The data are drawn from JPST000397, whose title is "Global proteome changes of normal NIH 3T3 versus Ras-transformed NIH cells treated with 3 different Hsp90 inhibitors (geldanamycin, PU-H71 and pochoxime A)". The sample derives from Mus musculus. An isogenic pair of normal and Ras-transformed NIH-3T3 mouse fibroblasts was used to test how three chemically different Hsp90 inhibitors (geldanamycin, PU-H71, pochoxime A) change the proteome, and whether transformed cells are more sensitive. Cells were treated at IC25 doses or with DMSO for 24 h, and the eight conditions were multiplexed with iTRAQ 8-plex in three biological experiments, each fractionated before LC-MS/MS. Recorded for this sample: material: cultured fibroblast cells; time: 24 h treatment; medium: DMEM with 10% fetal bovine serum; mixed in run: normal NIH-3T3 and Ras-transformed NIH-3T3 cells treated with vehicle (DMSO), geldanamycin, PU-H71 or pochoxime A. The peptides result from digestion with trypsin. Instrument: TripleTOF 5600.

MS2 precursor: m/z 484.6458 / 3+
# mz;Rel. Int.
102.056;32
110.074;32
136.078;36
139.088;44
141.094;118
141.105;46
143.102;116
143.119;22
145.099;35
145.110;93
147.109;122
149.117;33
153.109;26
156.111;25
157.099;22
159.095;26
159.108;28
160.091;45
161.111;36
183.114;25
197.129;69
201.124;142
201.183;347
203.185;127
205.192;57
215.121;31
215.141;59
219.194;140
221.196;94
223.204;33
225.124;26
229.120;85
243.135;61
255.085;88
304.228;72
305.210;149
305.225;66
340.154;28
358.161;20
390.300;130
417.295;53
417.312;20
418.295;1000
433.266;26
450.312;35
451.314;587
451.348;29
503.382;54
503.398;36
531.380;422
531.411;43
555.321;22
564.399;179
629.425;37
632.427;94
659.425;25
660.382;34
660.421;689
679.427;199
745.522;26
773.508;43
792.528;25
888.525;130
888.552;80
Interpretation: (+304.21)-LLEIDLK(+304.21) 0.99
PTMs: an iTRAQ 8-plex tag on the N-terminus and an iTRAQ 8-plex tag on K7 | Formula: C53[13C]14H118N14[15N]2O18 | Share of listed intensity explained: 61% | Cleavages seen: 6 of 6 | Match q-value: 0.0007 | Observed mass: 1450.916 Da | Order taken from the database: none
Fragment annotation: 102.056 (immonium E), 201.124 (int ID-CO), 225.124 (int LE-H2O), 229.120 (int ID), 243.135 (int LE), 305.210 (intact tag), 358.161 (int EID), 390.300 (a1), 418.295 (b1), 451.314 (y1), 503.382 (a2), 531.380 (b2), 564.399 (y2), 632.427 (a3), 660.421 (b3), 679.427 (y3), 773.508 (b4), 888.525 (b5)